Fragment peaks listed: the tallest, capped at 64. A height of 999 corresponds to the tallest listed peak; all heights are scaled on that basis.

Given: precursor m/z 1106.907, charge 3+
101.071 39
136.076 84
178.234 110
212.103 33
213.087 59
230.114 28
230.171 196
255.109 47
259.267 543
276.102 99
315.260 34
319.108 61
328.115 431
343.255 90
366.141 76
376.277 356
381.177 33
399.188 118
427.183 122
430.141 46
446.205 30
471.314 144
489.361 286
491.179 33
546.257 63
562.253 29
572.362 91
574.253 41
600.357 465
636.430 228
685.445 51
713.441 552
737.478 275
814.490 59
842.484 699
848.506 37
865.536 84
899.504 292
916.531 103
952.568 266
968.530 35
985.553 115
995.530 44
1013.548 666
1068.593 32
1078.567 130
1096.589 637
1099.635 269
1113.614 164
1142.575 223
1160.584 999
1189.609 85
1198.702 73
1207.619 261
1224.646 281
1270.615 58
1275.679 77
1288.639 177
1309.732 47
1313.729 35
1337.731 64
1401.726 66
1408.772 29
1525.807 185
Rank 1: (+229.16)-LQELEGNM(+15.99)QIAASYPDDVFSQTFLK(+229.16)
Estimated confidence: 0.99
Elemental formula: C143[13C]8H234N32[15N]2O47S
Theoretical neutral mass: 3317.6895 Da
Matched intensity: 81%
Protein: Spore coat protein S (cotS, P46914)
Species: Bacillus subtilis
Observed mass: 3317.699 Da
What each peak is: y(1) (376.28), y(2) (489.36), y(3) (636.43), y(4) (737.48), y(5) (865.54), y(6) (952.57), y(7) (1099.64), y(8) (1198.70), y(9) (1313.73), y(11) (1525.81), b(1) (343.26), b(2) (471.31), b(3) (600.36), b(4) (713.44), b(5) (842.48), b(6) (899.50), b(7) (1013.55), b(8) (1160.58), b(9) (1288.64), b(10) (1401.73), y(5)-NH3 (848.51), b(7)-H2O (995.53), b(8)-CH4SO (1096.59), b(8)-H2O (1142.58), b(9)-CH4SO (1224.65), b(10)-CH4SO (1337.73), b(11)-CH4SO (1408.77), a(1) (315.26), a(3) (572.36), a(4) (685.45), a(5) (814.49), a(7) (985.55), int(QT-H2O) (212.10), int(PD) (213.09), int(QT) (230.11), int(M(+15.99)Q) (276.10), int(GNM(+15.99)) (319.11), int(PDD) (328.12), int(PDDV) (427.18), int(YPDD) (491.18), int(PDDVF) (574.25), imm. Q (101.07), imm. Y (136.08), intact tag (230.17)

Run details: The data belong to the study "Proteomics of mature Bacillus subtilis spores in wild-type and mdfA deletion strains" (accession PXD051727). The sample analysed here came from Bacillus subtilis PY79. Sample conditions: strain: PY79; material: mature spores; extract: high pH reversed-phase peptide fraction; fraction: 4. Peptides were produced with trypsin as the protease. Tandem mass spectra were obtained on Orbitrap Fusion.